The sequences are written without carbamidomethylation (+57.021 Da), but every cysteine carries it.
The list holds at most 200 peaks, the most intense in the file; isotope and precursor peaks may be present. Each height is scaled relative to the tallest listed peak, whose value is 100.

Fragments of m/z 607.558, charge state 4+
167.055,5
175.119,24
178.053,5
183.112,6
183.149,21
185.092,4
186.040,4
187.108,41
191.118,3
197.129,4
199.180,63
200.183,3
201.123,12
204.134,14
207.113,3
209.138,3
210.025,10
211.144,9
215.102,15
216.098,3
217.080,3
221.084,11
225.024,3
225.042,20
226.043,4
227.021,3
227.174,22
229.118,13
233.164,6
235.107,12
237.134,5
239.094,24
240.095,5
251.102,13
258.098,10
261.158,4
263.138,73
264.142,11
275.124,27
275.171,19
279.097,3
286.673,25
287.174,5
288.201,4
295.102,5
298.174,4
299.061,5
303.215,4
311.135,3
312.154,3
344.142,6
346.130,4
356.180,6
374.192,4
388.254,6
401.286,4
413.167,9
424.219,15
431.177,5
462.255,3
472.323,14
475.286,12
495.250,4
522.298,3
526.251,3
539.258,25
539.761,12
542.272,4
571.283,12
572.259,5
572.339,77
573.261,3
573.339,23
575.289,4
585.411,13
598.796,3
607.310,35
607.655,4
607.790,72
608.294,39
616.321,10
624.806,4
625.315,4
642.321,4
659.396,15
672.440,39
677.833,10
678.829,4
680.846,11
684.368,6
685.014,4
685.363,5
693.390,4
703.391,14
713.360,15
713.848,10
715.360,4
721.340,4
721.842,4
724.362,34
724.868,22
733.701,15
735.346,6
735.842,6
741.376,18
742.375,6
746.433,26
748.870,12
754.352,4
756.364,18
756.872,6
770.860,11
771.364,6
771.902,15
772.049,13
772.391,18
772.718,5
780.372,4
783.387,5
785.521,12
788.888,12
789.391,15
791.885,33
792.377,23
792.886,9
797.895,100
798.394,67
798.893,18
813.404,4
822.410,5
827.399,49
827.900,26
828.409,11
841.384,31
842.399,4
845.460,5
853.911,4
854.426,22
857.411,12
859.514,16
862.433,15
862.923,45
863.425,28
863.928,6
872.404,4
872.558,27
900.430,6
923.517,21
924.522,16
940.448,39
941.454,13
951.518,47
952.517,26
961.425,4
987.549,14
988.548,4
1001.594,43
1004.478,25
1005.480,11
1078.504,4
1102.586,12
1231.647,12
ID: IDFSQLHQAREDAAAAMPSIAGK - confident
PTMs: none | Source protein: chitinase (chiC, Q9I1H5)
Peaks accounted for: y2-NH3 at 187.108; a2 at 201.123; y2 at 204.134; b2 at 229.118; y3 at 275.171; y6^2 at 286.673; y6^2 iso1 at 287.174; int. PSI at 298.174; y4 at 388.254; y5 at 475.286; y6 at 572.339; y6 iso1 at 573.339; y17^3 at 575.289; y7-H2O at 685.363; y7 at 703.391; y21^3 at 733.701; b13^2 at 756.364; b13^2 iso1 at 756.872; y22^3 at 772.049; b14^2 at 791.885; b15^2 at 827.399; b15^2 iso1 at 827.900; b15^2 iso2 at 828.409; y9 at 845.460; b16-H2O^2 at 853.911; y17^2 at 862.433; b16^2 at 862.923; b16^2 iso1 at 863.425; b16^2 iso2 at 863.928

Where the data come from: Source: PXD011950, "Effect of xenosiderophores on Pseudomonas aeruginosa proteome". The sample material stems from Pseudomonas aeruginosa PAO1. Experimental condition: strain: PAO1; material: cell lysate; medium: iron-starvation medium. Digestion of the proteins employed trypsin. The spectra were recorded on Q Exactive.